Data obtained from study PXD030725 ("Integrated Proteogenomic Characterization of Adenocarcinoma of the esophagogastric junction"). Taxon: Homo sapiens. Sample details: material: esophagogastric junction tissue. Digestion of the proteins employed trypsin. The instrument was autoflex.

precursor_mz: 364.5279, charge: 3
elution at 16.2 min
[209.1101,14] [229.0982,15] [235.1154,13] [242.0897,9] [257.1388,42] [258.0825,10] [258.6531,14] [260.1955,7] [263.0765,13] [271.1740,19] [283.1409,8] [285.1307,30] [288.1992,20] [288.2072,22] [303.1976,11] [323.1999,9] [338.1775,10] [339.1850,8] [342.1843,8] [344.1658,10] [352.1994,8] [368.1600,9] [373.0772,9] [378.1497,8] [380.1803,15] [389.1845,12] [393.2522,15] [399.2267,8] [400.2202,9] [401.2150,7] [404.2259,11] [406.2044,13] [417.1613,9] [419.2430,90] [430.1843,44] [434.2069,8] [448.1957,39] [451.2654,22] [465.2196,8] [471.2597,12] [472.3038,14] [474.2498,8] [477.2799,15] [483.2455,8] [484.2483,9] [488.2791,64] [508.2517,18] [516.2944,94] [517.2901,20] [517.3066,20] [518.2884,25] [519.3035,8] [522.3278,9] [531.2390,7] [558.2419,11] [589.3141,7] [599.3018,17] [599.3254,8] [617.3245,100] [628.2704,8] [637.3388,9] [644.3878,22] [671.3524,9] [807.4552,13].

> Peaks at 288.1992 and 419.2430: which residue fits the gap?
The distance between the peaks is 131.0438, which fits the residue mass of methionine (M), 131.0405.

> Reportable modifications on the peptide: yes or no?
No reportable modification.

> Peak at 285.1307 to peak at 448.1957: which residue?
A difference of 163.0650 is observed; it matches tyrosine (Y), residue mass 163.0633.

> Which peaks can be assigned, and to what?
a2 = 257.1388, y4++ = 258.6531, y2-NH3 = 271.1740, b2 = 285.1307, y2 = 288.1992, int. PML = 342.1843, y6++ = 404.2259, y3 = 419.2430, b3-H2O = 430.1843, b3 = 448.1957, y4 = 516.2944, y5 = 644.3878, y6 = 807.4552

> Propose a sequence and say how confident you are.
#1 HFYKPMLR, 99%

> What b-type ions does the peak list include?
b2 and b3.

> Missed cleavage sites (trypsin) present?
None were missed.

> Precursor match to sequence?
The mass error is -11.6 ppm, as the calculated m/z is 364.5321.